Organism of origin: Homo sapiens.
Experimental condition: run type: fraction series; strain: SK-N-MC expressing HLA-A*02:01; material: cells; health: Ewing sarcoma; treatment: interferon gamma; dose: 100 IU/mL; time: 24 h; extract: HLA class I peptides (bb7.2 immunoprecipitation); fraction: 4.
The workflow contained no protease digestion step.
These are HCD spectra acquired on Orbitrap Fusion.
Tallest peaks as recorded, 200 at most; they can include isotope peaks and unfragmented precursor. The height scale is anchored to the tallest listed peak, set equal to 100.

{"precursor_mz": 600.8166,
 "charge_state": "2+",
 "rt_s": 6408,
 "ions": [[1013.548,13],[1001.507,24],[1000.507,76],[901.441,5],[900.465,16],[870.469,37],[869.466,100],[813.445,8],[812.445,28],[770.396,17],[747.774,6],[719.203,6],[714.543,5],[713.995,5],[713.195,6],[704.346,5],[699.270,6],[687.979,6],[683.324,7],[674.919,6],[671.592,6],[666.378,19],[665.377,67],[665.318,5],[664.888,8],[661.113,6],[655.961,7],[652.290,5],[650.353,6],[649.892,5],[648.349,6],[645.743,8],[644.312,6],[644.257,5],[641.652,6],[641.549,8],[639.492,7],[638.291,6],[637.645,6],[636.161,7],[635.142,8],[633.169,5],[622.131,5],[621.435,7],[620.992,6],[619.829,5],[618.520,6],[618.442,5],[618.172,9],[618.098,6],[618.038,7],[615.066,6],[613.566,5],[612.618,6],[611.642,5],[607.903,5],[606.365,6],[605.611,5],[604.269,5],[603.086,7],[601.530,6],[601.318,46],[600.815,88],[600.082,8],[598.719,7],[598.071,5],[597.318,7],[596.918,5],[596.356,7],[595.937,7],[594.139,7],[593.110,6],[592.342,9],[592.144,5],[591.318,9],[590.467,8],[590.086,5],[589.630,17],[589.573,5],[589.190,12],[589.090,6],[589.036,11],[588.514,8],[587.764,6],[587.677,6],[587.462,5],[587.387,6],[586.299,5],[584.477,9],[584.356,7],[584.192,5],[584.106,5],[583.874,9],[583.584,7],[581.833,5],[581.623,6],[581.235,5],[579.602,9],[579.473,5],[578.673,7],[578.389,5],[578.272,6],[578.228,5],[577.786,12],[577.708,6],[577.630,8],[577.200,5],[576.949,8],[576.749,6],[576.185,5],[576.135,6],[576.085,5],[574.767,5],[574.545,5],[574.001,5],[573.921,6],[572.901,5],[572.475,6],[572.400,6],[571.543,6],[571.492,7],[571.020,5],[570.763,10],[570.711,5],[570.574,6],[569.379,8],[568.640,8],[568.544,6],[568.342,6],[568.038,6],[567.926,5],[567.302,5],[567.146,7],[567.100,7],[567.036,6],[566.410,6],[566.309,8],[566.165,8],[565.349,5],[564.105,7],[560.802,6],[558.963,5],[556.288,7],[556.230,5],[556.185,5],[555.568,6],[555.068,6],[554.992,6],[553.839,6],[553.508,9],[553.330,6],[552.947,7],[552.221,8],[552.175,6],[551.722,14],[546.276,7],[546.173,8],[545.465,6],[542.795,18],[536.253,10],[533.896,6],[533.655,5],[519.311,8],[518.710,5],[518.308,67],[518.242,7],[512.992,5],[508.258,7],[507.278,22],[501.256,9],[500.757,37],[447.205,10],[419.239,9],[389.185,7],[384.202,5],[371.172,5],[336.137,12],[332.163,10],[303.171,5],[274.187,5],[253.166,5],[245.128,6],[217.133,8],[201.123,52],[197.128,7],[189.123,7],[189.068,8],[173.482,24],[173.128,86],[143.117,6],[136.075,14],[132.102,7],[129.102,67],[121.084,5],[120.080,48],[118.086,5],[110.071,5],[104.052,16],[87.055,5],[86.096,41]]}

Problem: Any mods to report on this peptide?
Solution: None.

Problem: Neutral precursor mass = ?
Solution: 1199.619 Da = 2 × (m/z − 1.00728).

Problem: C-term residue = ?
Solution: It is valine (V).

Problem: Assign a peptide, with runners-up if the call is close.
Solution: SLMGFFPFRV
Estimated confidence: 0.99

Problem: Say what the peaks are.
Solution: 118.086 (y1 +V), 274.187 (y2 +R), 518.308 (y4 +PF), 665.377 (y5 +F), 812.445 (y6 +F), 869.466 (y7 +G), 1000.507 (y8 +M), 500.757 (y8++), 201.123 (b2 +SL), 332.163 (b3 +M), 389.185 (b4 +G), 536.253 (b5 +F), 683.324 (b6 +F), 648.349 (y5-NH3), 371.172 (b4-H2O), 518.242 (b5-H2O), 173.128 (a2), 508.258 (a5), 600.815 (p++), 189.068 (internal MG), 217.133 (internal FP-CO), 245.128 (internal FP), 336.137 (internal MGF), 86.096 (immonium L/I), 104.052 (immonium M), 120.080 (immonium F), 121.084 (immonium F M+1), 501.256 (y8++ M+1), 519.311 (y4 M+1), 601.318 (p++ M+1), 666.378 (y5 M+1), 813.445 (y6 M+1), 870.469 (y7 M+1), 1001.507 (y8 M+1)

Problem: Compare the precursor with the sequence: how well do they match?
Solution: Computed m/z 600.8153, giving +2.1 ppm error.

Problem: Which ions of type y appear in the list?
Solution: y1, y2, y4, y5, y6, y7 and y8.

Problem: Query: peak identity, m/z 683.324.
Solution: m/z 683.324 is labelled b6, which refers to the first 6 residues (SLMGFF), charge 1+.

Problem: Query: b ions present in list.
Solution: b2, b3, b4, b5 and b6.